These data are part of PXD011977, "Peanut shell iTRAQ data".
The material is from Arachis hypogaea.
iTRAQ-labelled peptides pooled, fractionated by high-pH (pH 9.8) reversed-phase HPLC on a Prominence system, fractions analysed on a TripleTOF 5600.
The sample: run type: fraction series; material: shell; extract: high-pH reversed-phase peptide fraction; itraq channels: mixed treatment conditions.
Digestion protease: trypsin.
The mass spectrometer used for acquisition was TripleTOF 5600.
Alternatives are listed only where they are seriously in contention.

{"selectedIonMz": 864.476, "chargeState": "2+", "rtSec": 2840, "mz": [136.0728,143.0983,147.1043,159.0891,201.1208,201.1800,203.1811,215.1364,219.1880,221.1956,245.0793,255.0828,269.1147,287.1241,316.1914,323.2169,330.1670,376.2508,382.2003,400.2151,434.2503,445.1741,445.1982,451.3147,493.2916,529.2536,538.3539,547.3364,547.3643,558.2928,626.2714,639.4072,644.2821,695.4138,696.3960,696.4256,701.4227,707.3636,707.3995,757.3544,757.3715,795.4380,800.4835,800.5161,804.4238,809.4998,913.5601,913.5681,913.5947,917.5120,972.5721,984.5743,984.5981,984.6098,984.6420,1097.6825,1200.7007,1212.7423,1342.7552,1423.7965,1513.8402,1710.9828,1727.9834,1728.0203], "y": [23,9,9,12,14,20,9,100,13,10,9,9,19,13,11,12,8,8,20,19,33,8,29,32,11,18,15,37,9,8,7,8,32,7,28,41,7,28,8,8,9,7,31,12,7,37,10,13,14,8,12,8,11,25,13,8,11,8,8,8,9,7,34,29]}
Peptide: [iTRAQ8plex]-ELPGVLALDEATPV [0.99]
Molecular formula: C71[13C]7H130N17[15N]O25; Calculated mass: 1726.9660 Da; Intensity explained: 25%; Bond coverage: 9 of 13; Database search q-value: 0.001; Residues whose order the peaks leave open: P3-G4, D9-A11, P13-V14
Assigned peaks: 215.14: y2, 316.19: y3, 434.25: b1, 547.34: b2, 701.42: b4, 800.48: b5, 913.57: b6, 984.60: b7, 1097.68: b8, 1513.84: b12